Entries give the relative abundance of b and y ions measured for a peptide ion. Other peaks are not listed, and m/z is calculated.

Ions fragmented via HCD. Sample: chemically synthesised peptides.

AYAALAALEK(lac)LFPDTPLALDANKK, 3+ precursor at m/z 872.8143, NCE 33
* 147.113	3 y1
* 235.108	50 b2
* 275.208	3 y2
* 306.145	54 b3
* 377.182	23 b4
* 389.251	5 y3
* 460.288	12 y4
* 485.290	4 y9²⁺
* 490.266	9 b5
* 535.814	5 y10²⁺
* 561.303	9 b6
* 575.315	12 y5
* 632.340	7 b7
* 641.854	11 y12²⁺
* 688.399	11 y6
* 715.388	8 y13²⁺
* 716.398	3 b13²⁺
* 745.424	3 b8
* 759.436	13 y7
* 824.435	2 b15²⁺
* 871.988	2 y15²⁺
* 874.467	3 b9
* 936.509	1 y16²⁺
* 969.573	30 y9
* 993.051	1 y17²⁺
* 1028.570	2 y18²⁺
* 1064.088	3 y19²⁺
* 1070.620	19 y10
* 1074.583	3 b10
* 1156.149	1 y21²⁺
* 1185.647	9 y11
* 1187.667	1 b11
* 1191.668	1 y22²⁺
* 1282.700	100 y12
* 1429.769	33 y13
* 1431.788	10 b13
* 1542.853	13 y14
* 1742.969	3 y15
* 1872.011	1 y16

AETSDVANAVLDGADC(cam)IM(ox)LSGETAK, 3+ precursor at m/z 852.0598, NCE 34
* 147.113	13 y1
* 201.087	11 b2
* 218.150	14 y2
* 302.135	2 b3
* 319.198	30 y3
* 448.240	11 y4
* 505.262	54 y5
* 592.294	100 y6
* 705.378	80 y7
* 940.940	1 y18²⁺
* 958.448	3 b10

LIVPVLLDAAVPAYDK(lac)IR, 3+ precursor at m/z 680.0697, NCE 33
* 175.119	9 y1
* 227.175	22 b2
* 288.203	2 y2
* 326.244	4 b3
* 423.297	6 b4
* 467.753	30 y7²⁺
* 488.319	9 y3
* 517.287	1 y8²⁺
* 522.365	4 b5
* 603.346	6 y4
* 635.449	5 b6
* 748.533	2 b7
* 766.409	19 y5
* 837.446	19 y6
* 863.560	4 b8
* 934.499	100 y7
* 934.597	4 b9
* 1005.634	3 b10
* 1033.568	4 y8
* 1104.605	3 y9
* 1175.642	3 y10
* 1290.669	4 y11
* 1403.753	2 y12
* 1516.837	2 y13

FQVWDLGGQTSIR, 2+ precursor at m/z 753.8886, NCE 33
* 175.119	26 y1
* 276.134	100 b2
* 288.203	11 y2
* 331.185	4 y6²⁺
* 375.203	17 b3
* 375.235	6 y3
* 473.751	3 y9²⁺
* 476.283	4 y4
* 616.325	28 y11²⁺
* 661.363	8 y6
* 718.384	38 y7
* 831.468	36 y8
* 946.495	30 y9
* 1031.495	10 b9
* 1132.575	33 y10
* 1231.643	19 y11

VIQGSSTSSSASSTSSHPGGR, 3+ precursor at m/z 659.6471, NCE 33
* 213.160	31 b2
* 341.218	15 b3
* 386.215	100 y4
* 522.247	11 y11²⁺
* 523.274	23 y5
* 565.763	11 y12²⁺
* 609.279	22 y13²⁺
* 610.306	11 y6
* 652.795	27 y14²⁺
* 697.338	18 y7
* 746.835	12 y16²⁺
* 798.385	20 y8
* 818.862	31 y18²⁺
* 882.891	18 y19²⁺
* 885.417	25 y9
* 972.449	44 y10
* 1043.486	21 y11
* 1130.518	25 y12
* 1217.551	16 y13
* 1304.583	20 y14

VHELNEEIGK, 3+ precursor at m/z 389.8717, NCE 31
* 119.071	1 b2²⁺
* 147.113	100 y1
* 183.592	1 b3²⁺
* 204.134	99 y2
* 223.634	1 y4²⁺
* 237.135	35 b2
* 240.134	4 b4²⁺
* 288.155	4 y5²⁺
* 297.156	4 b5²⁺
* 317.218	54 y3
* 345.177	6 y6²⁺
* 361.677	3 b6²⁺
* 366.177	49 b3
* 401.719	1 y7²⁺
* 426.198	1 b7²⁺
* 446.261	27 y4
* 479.261	23 b4
* 575.304	23 y5
* 593.304	28 b5
* 689.346	2 y6
* 722.347	10 b6
* 851.389	3 b7

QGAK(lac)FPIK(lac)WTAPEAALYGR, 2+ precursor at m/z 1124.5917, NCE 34
* 175.119	24 y1
* 186.087	10 b2
* 232.140	11 y2
* 257.124	25 b3
* 395.204	15 y3
* 457.241	26 b4
* 508.288	10 y4
* 579.325	11 y5
* 604.309	9 b5
* 650.362	9 y6
* 876.457	42 y8
* 947.495	22 y9
* 1048.542	49 y10
* 1234.621	50 y11
* 1434.738	32 y12
* 1644.874	100 y14
* 1791.943	21 y15

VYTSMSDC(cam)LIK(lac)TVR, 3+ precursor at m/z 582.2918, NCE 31
* 175.119	35 y1
* 263.139	18 b2
* 274.187	16 y2
* 288.179	5 y4²⁺
* 344.721	15 y5²⁺
* 364.187	3 b3
* 375.235	36 y3
* 451.219	5 b4
* 538.792	4 y8²⁺
* 575.351	100 y4
* 647.828	1 y10²⁺
* 669.291	2 b6
* 688.435	70 y5
* 691.344	1 y11²⁺
* 784.318	7 b7
* 785.878	1 b13²⁺
* 801.519	16 y6
* 944.349	1 b8

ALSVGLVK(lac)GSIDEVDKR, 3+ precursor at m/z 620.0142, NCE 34
* 175.119	51 y1
* 185.128	34 b2
* 272.160	10 b3
* 303.214	43 y2
* 371.229	5 b4
* 418.241	9 y3
* 509.762	7 y9²⁺
* 609.820	28 y10²⁺
* 646.352	16 y5
* 659.354	21 y11²⁺
* 715.896	6 y12²⁺
* 744.407	29 y13²⁺
* 761.379	21 y6
* 793.941	14 y14²⁺
* 837.457	9 y15²⁺
* 874.463	13 y7
* 961.495	19 y8
* 1018.516	100 y9
* 1218.632	56 y10
* 1317.701	12 y11